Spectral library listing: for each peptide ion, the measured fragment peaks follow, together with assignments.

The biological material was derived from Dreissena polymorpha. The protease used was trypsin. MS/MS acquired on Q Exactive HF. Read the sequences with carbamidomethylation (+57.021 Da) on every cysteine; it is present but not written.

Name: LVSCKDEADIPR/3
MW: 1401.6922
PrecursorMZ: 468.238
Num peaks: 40
105.066 259
110.072 221
120.081 322
129.102 999
130.086 181
133.043 129 C(cam) immonium
136.076 377
145.097 129
147.113 146
159.092 73
173.128 749
175.119 427 y1
185.165 717 a2
187.108 61
201.124 159
213.160 128 b2
214.101 243
242.096 297
248.070 132
255.145 156 y2-NH3
272.170 265 y2
303.215 70
356.138 809
385.256 436 y3
441.228 198
472.246 70 y8 2+
500.284 65 y4
536.291 73
550.282 63
550.774 72
551.268 125
552.261 68 y9 2+
571.319 138 y5
595.775 130 y10 2+
627.299 115
628.304 157
699.417 114
700.366 230 y6
815.388 464 y7
943.485 283 y8
Reliability: 0.99

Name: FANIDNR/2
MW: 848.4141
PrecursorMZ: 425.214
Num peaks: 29
60.057 15
70.066 53
71.936 14
72.082 99
74.061 18
84.081 71
86.097 224 L/I immonium
87.056 23 N immonium
110.072 30
120.081 999 F immonium
129.064 16
129.102 60
158.093 24 y1-NH3
175.119 102 y1
183.941 17
191.100 20
191.118 311 a2
200.139 28
214.082 80
219.113 99 b2
272.134 57 y2-NH3
274.185 28
289.163 331 y2
387.162 25 y3-NH3
404.188 84 y3
517.275 18 y4
614.293 21 y5-NH3
631.317 168 y5
702.353 62 y6
Reliability: 0.99

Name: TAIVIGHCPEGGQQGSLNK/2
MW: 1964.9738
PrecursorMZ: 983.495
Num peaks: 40
145.097 98 a2
173.092 298 b2
185.165 96 IV-CO internal
195.088 121 GH internal
213.159 88 IV internal
226.119 142
241.155 117
244.130 94 y2-NH3
261.155 281 y2
286.176 999 b3
298.097 132 HC internal
355.117 147 GHC internal
357.251 126 a4
367.233 74 b4-H2O
374.240 99 y3
385.244 548 b4
461.272 98 y4
518.295 211 y5
646.354 75 y6
664.416 150 a7
692.406 145 b7
734.834 87 y14 2+
791.370 74 y15 2+
791.883 81
824.445 107 a8
840.908 74 y16 2+
852.440 305 b8
888.455 193 y9
1078.551 103
1079.531 79
1097.531 126 y11-NH3
1098.520 73
1114.547 849 y11
1257.555 98 y12-NH3
1274.581 409 y12
1320.626 135 b13
1411.640 171 y13
1451.633 97 y14-NH3
1468.654 437 y14
1581.749 217 y15
Reliability: 0.99

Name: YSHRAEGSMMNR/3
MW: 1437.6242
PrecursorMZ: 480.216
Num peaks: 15
104.053 84 M immonium
110.072 175 H immonium
119.049 54
129.102 208
136.075 999 Y immonium
175.119 166 y1
178.086 62
213.535 274
223.108 66 a2
238.678 61
420.201 106 y3
526.244 55 y9 2+
594.773 215 y10 2+
638.288 460
895.378 75 y8
Reliability: 0.99